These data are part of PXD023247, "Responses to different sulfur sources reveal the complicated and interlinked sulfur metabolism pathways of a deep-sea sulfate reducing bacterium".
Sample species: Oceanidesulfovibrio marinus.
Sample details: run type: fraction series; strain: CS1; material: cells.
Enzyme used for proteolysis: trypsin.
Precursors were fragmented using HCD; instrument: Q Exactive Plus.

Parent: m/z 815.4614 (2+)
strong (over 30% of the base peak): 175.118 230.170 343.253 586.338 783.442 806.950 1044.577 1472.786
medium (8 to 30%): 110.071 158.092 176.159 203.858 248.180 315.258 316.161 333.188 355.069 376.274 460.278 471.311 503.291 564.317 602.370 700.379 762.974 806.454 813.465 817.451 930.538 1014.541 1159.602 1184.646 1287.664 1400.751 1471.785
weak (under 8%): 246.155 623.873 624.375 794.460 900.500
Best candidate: (+229.16)-LQDNLSNLGLSAR [99%]
PTMs: a TMT 6/10/11-plex tag on the N-terminus; Formula: C66[13C]4H121N20[15N]O23; Taxon: Oceanidesulfovibrio marinus; Residues the ladder does not order: none
Fragment assignments: 158.092 = y1-NH3 | 175.118 = y1 | 230.170 = cleaved tag | 246.155 = y2 | 315.258 = a1 | 316.161 = y3-NH3 | 333.188 = y3 | 343.253 = b1 | 471.311 = b2 | 503.291 = y5 | 586.338 = b3 | 700.379 = b4 | 806.454 = p-H2O(2+) | 806.950 = p-NH3(2+) | 813.465 = b5 | 817.451 = y8 | 900.500 = b6 | 930.538 = y9 | 1014.541 = b7 | 1044.577 = y10 | 1159.602 = y11 | 1184.646 = b9 | 1287.664 = y12